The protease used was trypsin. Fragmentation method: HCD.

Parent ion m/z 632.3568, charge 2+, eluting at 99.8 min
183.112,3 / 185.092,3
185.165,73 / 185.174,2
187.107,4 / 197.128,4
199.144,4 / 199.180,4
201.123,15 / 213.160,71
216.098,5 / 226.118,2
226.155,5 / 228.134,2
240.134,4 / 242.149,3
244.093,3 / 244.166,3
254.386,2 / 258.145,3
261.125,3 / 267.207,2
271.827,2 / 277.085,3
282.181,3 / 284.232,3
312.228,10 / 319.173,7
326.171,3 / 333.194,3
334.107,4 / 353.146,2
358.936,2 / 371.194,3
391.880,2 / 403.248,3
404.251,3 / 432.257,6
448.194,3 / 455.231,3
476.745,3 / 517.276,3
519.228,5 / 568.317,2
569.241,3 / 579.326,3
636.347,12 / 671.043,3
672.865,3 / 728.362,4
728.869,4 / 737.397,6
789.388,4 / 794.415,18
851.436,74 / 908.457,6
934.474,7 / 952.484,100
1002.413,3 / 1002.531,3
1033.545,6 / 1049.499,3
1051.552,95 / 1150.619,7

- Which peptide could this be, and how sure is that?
  IVVTGGTGFIGSR - 99%

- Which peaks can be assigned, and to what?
  internal VT-H2O at 183.11, a2 at 185.17, internal VV at 199.14, internal VT at 201.12, b2 at 213.16, internal TGG at 216.10, internal VTG-H2O at 240.13, internal VTG at 258.15, a3 at 284.23, b3 at 312.23, y3 at 319.17, y4 at 432.26, y10++ at 476.75, y11-H2O++ at 517.28, y5 at 579.33, y6 at 636.35, y7 at 737.40, y8 at 794.42, y9 at 851.44, y10-H2O at 934.47, y10 at 952.48, y11-H2O at 1033.55, y11 at 1051.55, y12 at 1150.62